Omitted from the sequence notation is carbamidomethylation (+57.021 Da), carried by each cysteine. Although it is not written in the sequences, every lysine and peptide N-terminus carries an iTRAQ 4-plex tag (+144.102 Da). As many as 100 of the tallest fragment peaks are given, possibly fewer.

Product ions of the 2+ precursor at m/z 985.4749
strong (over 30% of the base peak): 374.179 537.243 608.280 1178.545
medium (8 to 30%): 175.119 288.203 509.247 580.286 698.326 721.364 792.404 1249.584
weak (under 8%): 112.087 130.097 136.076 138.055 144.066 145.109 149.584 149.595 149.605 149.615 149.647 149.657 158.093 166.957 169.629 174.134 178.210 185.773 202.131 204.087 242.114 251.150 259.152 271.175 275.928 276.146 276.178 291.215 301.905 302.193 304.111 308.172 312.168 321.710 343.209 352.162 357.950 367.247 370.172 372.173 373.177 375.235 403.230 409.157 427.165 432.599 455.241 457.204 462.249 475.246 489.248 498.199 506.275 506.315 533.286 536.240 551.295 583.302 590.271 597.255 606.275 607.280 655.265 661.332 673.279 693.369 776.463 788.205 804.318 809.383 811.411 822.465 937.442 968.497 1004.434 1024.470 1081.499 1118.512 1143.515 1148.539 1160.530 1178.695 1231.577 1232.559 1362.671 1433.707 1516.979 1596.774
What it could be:
* GGDYALAPGSQSSEMSLR [0.99]
Formula: C79[13C]3H132N23[15N]O30S
Cleavages seen: 15 of 17
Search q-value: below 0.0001
Observed mass: 1968.935 Da
Peak assignments: imm R-NH3 at 112.087, imm Y at 136.076, intact tag at 145.109, y1-NH3 at 158.093, a1 at 174.134, y1 at 175.119, b1 at 202.131, int. PGS at 242.114, b2 at 259.152, y2-NH3 at 271.175, y2 at 288.203, int. PGSQ at 370.172, b3 at 374.179, y3 at 375.235, int. PGSQS at 457.204, y4-NH3 at 489.248, y4 at 506.275, a4 at 509.247, b4 at 537.243, a5 at 580.286, b5-H2O at 590.271, b5 at 608.280, a6 at 693.369, b6 at 721.364, b7 at 792.404, y7 at 809.383, y8 at 937.442, y9 at 1024.470, y10 at 1081.499, y11-H2O at 1160.530, y11 at 1178.545, b12-NH3 at 1231.577, y12-NH3 at 1232.559, y12 at 1249.584, y13 at 1362.671, y14 at 1433.707, y15 at 1596.774

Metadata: Sample origin: Mus musculus. The sample: material: sperm; itraq mix: Cmtm4 knockout and wild type. Protein cleavage by trypsin. The peptides were measured on Q Exactive.